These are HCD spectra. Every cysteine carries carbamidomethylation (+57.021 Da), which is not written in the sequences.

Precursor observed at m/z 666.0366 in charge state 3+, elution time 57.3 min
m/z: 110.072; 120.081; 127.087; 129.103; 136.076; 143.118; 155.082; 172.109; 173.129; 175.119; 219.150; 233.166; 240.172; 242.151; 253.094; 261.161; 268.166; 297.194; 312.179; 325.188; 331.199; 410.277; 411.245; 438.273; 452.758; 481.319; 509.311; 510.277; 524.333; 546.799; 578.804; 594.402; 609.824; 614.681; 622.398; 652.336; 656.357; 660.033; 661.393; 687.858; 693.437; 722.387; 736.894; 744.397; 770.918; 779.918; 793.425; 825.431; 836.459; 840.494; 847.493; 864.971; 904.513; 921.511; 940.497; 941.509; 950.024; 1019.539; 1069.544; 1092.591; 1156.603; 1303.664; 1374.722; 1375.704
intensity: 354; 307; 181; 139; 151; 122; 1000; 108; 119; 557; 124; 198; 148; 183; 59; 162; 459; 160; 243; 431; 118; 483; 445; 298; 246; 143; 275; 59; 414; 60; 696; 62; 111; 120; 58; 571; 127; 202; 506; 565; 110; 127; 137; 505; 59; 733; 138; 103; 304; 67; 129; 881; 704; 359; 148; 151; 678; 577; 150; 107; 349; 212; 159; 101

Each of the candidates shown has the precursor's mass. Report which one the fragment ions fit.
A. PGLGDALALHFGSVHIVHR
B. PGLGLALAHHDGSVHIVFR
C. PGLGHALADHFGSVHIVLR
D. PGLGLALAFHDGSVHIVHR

D = PGLGLALAFHDGSVHIVHR. Matches among the b and y ions: 20 for A, 18 for B, 8 for C and 35 for D.

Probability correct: 99%
Annotation: 110.072: imm H; 120.081: imm F; 127.087: a2; 155.082: b2; 175.119: y1; 240.172: a3; 242.151: internal GLA; 253.094: internal HD; 268.166: b3; 297.194: a4; 312.179: y2; 325.188: b4; 331.199: y5++; 410.277: a5; 411.245: y3; 438.273: b5; 452.758: y8++; 509.311: b6; 510.277: y9++; 524.333: y4; 546.799: b11++; 578.804: y10++; 594.402: a7; 609.824: b13-H2O++; 614.681: y17+++; 622.398: b7; 652.336: y11++; 660.033: p-H2O+++; 661.393: y5; 687.858: y12++; 693.437: b8; 736.894: b15++; 744.397: y13++; 770.918: y14-H2O++; 779.918: y14++; 793.425: b16++; 836.459: y15++; 840.494: b9; 847.493: y7; 864.971: y16++; 904.513: y8; 921.511: y17++; 941.509: y18-NH3++; 950.024: y18++; 1019.539: y9; 1092.591: b11; 1156.603: y10; 1303.664: y11; 1374.722: y12